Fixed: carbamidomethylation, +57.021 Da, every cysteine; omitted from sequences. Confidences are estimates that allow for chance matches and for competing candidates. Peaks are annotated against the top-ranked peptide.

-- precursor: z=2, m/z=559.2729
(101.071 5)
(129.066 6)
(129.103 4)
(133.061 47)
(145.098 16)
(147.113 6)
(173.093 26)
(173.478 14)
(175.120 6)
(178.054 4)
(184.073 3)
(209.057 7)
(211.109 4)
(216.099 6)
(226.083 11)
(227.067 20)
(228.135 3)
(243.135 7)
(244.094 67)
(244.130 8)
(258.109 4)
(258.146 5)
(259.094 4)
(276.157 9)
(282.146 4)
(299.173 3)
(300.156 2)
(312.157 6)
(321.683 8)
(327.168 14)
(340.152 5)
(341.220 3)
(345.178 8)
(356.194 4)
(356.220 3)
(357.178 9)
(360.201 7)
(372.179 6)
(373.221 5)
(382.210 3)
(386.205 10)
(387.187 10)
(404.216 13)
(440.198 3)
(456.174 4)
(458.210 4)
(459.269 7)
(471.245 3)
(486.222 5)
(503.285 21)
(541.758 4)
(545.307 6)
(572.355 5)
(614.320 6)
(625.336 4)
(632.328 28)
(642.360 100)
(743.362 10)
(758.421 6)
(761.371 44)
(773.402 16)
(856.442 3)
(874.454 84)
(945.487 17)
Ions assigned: 874.454 (y7) | 244.094 (b2) | 761.371 (y6) | 632.328 (y5) | 503.285 (y4) | 227.067 (b2-NH3) | 404.216 (y3) | 226.083 (b2-H2O) | 386.205 (y3-H2O) | 387.187 (y3-NH3) | 743.362 (y6-H2O) | 276.157 (y2) | 357.178 (b3) | 243.135 (internal-LE) | 372.179 (internal-LEE) | 216.099 (a2) | 614.320 (y5-H2O) | 147.113 (y1) | 258.146 (y2-H2O) | 101.071 (Q immonium) | 486.222 (b4) | 340.152 (b3-NH3) | 129.103 (y1-H2O) | 258.109 (internal-QE) | 259.094 (internal-EE) | 856.442 (y7-H2O) | 228.135 (internal-VQ) | 471.245 (internal-LEEV)
First choice: DQLEEVQEK
Confidence: firm, 99%
Elemental formula: C46H76N12O20
Theoretical neutral mass: 1116.5299 Da
Precursor mass error: +1.2 ppm
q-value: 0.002
Neutral mass: 1116.531 Da

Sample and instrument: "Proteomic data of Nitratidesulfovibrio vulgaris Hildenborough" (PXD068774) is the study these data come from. Sampled organism(s): Nitratidesulfovibrio vulgaris str. Hildenborough. The sample: strain: Hildenborough DSM 644; material: whole cell pellet; treatment: no sulfamethoxazole; dose: 0 µM; medium: hydrogen, acetate, sulfate; time: day 31, late stationary phase; extract: tryptic digest of crude extract. Digested with trypsin. Acquired on Orbitrap Fusion with HCD.